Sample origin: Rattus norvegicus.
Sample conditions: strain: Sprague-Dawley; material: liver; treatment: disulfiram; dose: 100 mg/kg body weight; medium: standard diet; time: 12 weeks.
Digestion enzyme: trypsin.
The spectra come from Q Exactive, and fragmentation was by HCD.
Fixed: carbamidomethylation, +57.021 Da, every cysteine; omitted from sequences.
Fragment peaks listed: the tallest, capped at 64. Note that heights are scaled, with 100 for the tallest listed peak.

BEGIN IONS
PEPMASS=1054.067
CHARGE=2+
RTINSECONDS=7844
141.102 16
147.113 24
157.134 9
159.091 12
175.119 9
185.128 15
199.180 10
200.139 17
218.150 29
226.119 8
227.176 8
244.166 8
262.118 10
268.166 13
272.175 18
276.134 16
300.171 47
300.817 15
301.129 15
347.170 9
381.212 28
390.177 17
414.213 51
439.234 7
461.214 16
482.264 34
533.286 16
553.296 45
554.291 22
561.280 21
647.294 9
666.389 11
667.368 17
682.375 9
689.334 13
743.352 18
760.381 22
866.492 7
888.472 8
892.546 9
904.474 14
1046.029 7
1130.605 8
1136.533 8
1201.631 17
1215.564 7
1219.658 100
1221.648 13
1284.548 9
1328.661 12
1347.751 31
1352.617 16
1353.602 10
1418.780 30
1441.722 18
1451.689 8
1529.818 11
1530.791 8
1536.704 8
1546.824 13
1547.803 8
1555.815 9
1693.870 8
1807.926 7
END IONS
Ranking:
  IWNFQAKPDDLLIATYAK (0.99)
PTMs: none; Molecular formula: C100H151N23O27; Explained intensity: 77%; Cleavages seen: 14 of 17; Observed mass: 2106.119 Da; Order not shown by the fragments: I1-W2, P8-D10
Annotated peaks: 147.113 [y1]; 218.150 [y2]; 381.212 [y3]; 482.264 [y4]; 553.296 [y5]; 666.389 [y6]; 892.546 [y8]; 1219.658 [y11]; 1347.751 [y12]; 1418.780 [y13]; 1546.824 [y14]; 1807.926 [y16]; 904.474 [y16^2]; 300.171 [b2]; 414.213 [b3]; 561.280 [b4]; 689.334 [b5]; 760.381 [b6]; 888.472 [b7]; 1215.564 [b10]; 1328.661 [b11]; 1441.722 [b12]; 200.139 [y2-H2O]; 1201.631 [y11-H2O]; 1529.818 [y14-NH3]; 743.352 [b6-NH3]; 272.175 [a2]; 533.286 [a4]; 157.134 [internal-IA-CO]; 185.128 [internal-IA]; 199.180 [internal-LL-CO]; 227.176 [internal-LL]; 262.118 [internal-NF]; 276.134 [internal-FQ]; 301.129 [internal-WN]; 347.170 [internal-FQA]; 390.177 [internal-NFQ]; 461.214 [internal-NFQA]; 667.368 [internal-PDDLLI]; 159.091 [immonium W]